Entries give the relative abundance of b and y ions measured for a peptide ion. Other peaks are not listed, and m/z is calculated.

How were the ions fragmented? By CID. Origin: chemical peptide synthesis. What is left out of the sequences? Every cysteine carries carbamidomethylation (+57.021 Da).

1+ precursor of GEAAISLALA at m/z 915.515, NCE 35
442.23 3 b5
474.29 2 y5
529.26 3 b6
587.38 1 y6
642.35 10 b7
713.38 46 b8
826.47 100 b9

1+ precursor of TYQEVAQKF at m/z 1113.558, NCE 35
393.18 29 b3
422.24 10 y3
493.28 80 y4
522.22 56 b4
592.35 34 y5
621.29 90 b5
692.33 100 b6
721.39 31 y6
820.38 74 b7
849.45 25 y7
948.48 30 b8
1012.51 3 y8

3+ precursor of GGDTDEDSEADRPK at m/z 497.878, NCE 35
147.11 2 y1
200.64 4 y3++
230.08 8 b3
293.67 2 y5++
331.12 8 b4
358.19 2 y6++
400.27 4 y3
401.71 14 y7++
446.15 4 b5
459.22 6 y8++
515.29 4 y4
523.74 20 y9++
575.19 2 b6
581.25 56 y10++
586.33 4 y5
624.73 6 b12++
631.78 74 y11++
673.26 54 b13++
689.29 100 y12++
690.22 18 b7
717.80 2 y13++

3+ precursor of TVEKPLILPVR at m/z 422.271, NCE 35
186.12 5 y3++
201.12 12 b2
242.67 8 y4++
274.19 1 y2
334.70 1 b6++
371.24 50 y3
391.24 10 b7++
404.28 4 y7++
447.79 25 b8++
468.32 3 y8++
484.32 14 y4
532.84 100 y9++
582.38 4 y10++
597.41 2 y5
668.40 4 b6
781.48 15 b7
807.55 3 y7
894.57 2 b8

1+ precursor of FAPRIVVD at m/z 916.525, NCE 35
472.27 14 b4
585.35 7 b5
684.42 21 b6
698.42 17 y6
769.46 3 y7
783.49 100 b7

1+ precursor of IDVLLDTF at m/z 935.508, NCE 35
328.19 14 b3
441.27 34 b4
495.24 5 y4
554.35 33 b5
608.33 8 y5
669.38 35 b6
707.40 6 y6
770.43 100 b7
822.42 1 y7

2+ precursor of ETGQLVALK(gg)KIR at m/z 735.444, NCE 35
288.20 9 y2
416.30 20 y3
421.78 2 y6++
471.32 4 y7++
527.86 7 y8++
529.26 5 b5
591.89 6 y9++
620.40 30 y10++
628.33 5 b6
648.39 1 b11++
658.44 30 y4
670.92 27 y11++
699.37 4 b7
771.52 30 y5
812.45 3 b8
842.56 100 y6
941.63 60 y7
1054.71 29 y8
1182.68 4 b10
1239.79 3 y10
1295.77 6 b11

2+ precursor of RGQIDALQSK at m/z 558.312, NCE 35
214.13 1 b2
234.14 28 y2
285.65 1 b5++
321.17 3 b6++
342.19 3 b3
362.20 9 y3
377.71 6 b7++
441.74 2 b8++
455.27 9 b4
475.29 7 y4
485.26 6 b9++
546.32 74 y5
570.30 95 b5
641.34 46 b6
661.35 7 y6
754.42 69 b7
774.44 2 y7
882.48 100 b8
959.52 6 y9
969.51 32 b9